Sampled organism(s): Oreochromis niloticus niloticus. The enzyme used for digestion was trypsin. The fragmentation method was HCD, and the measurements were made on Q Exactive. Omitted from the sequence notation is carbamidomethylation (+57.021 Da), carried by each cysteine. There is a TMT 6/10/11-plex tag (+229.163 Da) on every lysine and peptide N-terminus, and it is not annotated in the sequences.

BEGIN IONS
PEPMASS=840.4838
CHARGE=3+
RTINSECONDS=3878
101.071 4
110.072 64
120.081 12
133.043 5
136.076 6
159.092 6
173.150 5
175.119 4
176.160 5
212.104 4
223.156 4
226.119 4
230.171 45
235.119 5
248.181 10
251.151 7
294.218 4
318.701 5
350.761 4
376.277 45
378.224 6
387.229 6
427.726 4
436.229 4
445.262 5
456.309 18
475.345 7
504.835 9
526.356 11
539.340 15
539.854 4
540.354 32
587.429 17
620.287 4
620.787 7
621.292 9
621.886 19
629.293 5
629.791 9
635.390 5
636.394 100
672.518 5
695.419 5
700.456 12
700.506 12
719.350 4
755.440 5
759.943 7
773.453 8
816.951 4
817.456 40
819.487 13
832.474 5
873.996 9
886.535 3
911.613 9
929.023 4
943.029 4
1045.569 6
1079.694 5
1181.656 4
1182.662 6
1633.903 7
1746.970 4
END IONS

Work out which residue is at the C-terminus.
Lysine (K)

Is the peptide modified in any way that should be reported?
Negative.

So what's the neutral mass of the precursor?
2518.430 Da [(m/z − 1.00728) × 3].

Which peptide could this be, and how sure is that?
{"KIPNPAYFEDLHPYK": "99%"}

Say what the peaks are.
{"Imm-H": 110.07, "Imm-F": 120.08, "Imm-Y": 136.08, "internal PN": 212.10, "internal LH-CO": 223.16, "tag ion": 230.17, "internal HP": 235.12, "internal LH": 251.15, "b1^2+": 294.22, "y3^2+": 318.70, "b2^2+": 350.76, "y1": 376.28, "y4^2+": 387.23, "b4^2+": 456.31, "b5^2+": 504.84, "y2": 539.34, "b6^2+": 540.35, "b1": 587.43, "b7^2+": 621.89, "y3": 636.39, "a2": 672.52, "b8^2+": 695.42, "y4-H2O": 755.44, "b9^2+": 759.94, "y4": 773.45, "b10^2+": 817.46, "b11^2+": 874.00, "y5": 886.54, "b4": 911.61, "b6": 1079.69, "b10": 1633.90}

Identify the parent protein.
Calnexin (CANX, A0A669E4A1), residues 419 to 433.

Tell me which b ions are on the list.
b1, b2, b4, b5, b6, b7, b8, b9, b10 and b11.